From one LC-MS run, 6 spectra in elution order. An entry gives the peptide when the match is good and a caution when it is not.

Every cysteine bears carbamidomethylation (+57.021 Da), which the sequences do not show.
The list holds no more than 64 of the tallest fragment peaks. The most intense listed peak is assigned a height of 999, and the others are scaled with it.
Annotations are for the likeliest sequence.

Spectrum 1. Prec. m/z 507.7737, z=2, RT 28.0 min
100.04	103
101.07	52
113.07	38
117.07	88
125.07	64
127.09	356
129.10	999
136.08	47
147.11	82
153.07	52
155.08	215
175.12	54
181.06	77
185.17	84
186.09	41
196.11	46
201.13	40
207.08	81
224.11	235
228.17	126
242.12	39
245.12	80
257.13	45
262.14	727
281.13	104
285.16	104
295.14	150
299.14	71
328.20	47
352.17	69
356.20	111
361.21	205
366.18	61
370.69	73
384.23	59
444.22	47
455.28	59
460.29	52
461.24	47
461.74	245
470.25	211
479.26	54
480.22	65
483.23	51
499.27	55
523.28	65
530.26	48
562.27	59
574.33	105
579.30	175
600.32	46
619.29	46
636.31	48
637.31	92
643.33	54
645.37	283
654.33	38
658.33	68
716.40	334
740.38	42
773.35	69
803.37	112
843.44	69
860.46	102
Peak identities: nothing assigned
Best match: no confident match

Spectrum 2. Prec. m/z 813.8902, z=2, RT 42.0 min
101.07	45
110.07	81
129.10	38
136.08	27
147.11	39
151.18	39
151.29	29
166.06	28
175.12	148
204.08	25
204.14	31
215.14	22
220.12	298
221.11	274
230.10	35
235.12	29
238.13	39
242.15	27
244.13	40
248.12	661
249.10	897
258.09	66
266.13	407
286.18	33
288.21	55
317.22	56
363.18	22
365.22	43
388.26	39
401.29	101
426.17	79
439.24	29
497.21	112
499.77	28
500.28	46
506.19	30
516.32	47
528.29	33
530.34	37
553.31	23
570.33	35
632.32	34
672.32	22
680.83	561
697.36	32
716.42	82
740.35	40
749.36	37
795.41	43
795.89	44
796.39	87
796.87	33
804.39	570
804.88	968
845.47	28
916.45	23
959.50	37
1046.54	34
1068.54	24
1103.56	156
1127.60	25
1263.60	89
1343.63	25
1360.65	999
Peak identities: 101.07 a1, 110.07 Imm-H, 175.12 y1, 230.10 int(PC-CO), 235.12 int(HP), 238.13 a2, 248.12 b2-H2O, 249.10 b2-NH3, 258.09 int(PC), 266.13 b2, 288.21 y2, 363.18 b3, 401.29 y3, 506.19 b4-NH3, 530.34 y4, 672.32 y11-NH3^2, 680.83 y11^2, 716.42 y5, 740.35 y12-H2O^2, 749.36 y12^2, 804.39 precursor-H2O^2, 804.88 precursor-NH3^2, 845.47 y6, 959.50 y7, 1046.54 y8, 1103.56 y9, 1263.60 y10, 1343.63 y11-NH3, 1360.65 y11
Best match: QHPCGSNEWEIIR as its M+1 isotope 0.99

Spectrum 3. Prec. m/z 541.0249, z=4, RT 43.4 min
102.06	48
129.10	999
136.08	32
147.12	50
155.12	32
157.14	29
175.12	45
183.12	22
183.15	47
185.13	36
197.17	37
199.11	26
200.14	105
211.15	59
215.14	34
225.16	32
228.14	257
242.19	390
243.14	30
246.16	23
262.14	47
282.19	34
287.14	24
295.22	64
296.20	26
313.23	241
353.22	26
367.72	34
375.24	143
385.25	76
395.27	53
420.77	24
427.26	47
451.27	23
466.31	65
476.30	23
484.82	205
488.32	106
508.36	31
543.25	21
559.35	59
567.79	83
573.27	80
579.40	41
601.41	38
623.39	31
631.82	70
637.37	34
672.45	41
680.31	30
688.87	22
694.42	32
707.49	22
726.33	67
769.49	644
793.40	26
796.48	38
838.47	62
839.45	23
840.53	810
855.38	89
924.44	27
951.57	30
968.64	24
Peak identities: 102.06 Imm-E, 175.12 y1, 543.25 y4, 567.79 y9^2, 631.82 y11^2, 680.31 y5, 793.40 y6, 924.44 y7
Best match: QAIDNNEIGAPLMLHCAHR as its M+1 isotope 0.85; else something else 0.15

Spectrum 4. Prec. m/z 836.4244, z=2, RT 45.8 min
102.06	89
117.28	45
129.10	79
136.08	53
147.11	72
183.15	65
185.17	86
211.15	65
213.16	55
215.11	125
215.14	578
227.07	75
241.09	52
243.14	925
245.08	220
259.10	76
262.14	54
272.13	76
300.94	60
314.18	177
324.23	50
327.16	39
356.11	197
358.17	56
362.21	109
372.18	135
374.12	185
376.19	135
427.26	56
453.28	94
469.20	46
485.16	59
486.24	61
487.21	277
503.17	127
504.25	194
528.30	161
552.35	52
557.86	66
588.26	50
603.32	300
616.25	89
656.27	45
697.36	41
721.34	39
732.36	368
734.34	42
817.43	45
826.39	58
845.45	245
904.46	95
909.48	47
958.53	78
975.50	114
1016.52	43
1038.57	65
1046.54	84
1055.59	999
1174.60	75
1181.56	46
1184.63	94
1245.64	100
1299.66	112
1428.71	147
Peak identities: 102.06 Imm-E, 129.10 y1-H2O, 147.11 y1, 183.15 int(PL-CO), 211.15 int(PL), 215.14 a2, 227.07 int(ED-H2O), 241.09 int(EE-H2O), 243.14 b2, 245.08 int(ED), 259.10 int(EE), 262.14 y2, 324.23 int(PLL), 356.11 int(EED-H2O), 372.18 b3, 374.12 int(EED), 376.19 y3, 453.28 int(EPLL), 469.20 b4-H2O, 486.24 y4-H2O, 487.21 b4, 503.17 int(EEDE), 504.25 y4, 528.30 y9^2, 552.35 int(PLLEV), 588.26 a5, 603.32 y5, 616.25 b5, 732.36 y6, 826.39 b7, 845.45 y7, 958.53 y8, 1038.57 y9-NH3, 1055.59 y9, 1184.63 y10, 1299.66 y11, 1428.71 y12
Best match: IEEDEPLLEVQNDK as its M+1 isotope 0.99

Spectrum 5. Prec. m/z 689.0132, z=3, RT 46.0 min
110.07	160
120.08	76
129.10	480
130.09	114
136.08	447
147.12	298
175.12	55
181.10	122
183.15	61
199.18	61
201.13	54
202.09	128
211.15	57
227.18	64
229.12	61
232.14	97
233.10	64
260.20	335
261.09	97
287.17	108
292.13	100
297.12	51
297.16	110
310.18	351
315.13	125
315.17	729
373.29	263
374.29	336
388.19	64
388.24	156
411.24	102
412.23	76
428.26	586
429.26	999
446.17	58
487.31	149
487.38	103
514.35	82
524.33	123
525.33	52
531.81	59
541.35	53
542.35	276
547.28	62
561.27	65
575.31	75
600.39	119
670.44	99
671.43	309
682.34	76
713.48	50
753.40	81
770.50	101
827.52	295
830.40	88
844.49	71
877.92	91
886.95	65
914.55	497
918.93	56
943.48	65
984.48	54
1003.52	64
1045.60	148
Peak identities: 110.07 Imm-H, 120.08 Imm-F, 129.10 y1-H2O, 130.09 y1-NH3, 136.08 Imm-Y, 147.12 y1, 211.15 b2-NH3, 310.18 y2, 561.27 b9^2, 682.34 b5, 830.40 y6, 877.92 b14^2, 918.93 y14^2, 943.48 y7, 984.48 b8
Best match: KVCFFTSNHIEYIDYK as its M+1 isotope 0.85; else something else 0.15

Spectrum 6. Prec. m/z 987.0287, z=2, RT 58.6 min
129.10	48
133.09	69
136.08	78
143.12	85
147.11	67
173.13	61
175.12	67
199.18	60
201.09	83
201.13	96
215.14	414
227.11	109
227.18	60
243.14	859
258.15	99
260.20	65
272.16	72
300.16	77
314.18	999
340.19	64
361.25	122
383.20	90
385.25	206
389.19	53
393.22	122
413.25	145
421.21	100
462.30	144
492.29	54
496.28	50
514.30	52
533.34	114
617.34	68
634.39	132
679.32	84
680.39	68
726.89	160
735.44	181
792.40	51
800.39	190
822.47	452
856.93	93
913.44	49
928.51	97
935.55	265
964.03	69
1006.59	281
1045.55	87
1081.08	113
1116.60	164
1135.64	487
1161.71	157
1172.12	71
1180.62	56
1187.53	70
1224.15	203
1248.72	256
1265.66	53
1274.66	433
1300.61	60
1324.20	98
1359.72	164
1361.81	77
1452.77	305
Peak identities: 136.08 Imm-Y, 173.13 a2, 175.12 y1, 201.13 b2, 258.15 b3, 393.22 a4, 421.21 b4, 617.34 b6, 726.89 y12^2, 1452.77 y12
Best match: SIGYVPQDQFLFSTTIR as its M+1 isotope 0.50; else something else 0.50

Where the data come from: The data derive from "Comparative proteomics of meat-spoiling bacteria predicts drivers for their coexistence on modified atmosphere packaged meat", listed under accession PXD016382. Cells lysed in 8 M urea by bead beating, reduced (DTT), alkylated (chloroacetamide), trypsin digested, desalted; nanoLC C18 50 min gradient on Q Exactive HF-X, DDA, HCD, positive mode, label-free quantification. The sample: material: bacterial cells; medium: meat simulation medium; time: exponential growth phase. Protein cleavage by trypsin. Run on Q Exactive HF-X, fragmented with HCD.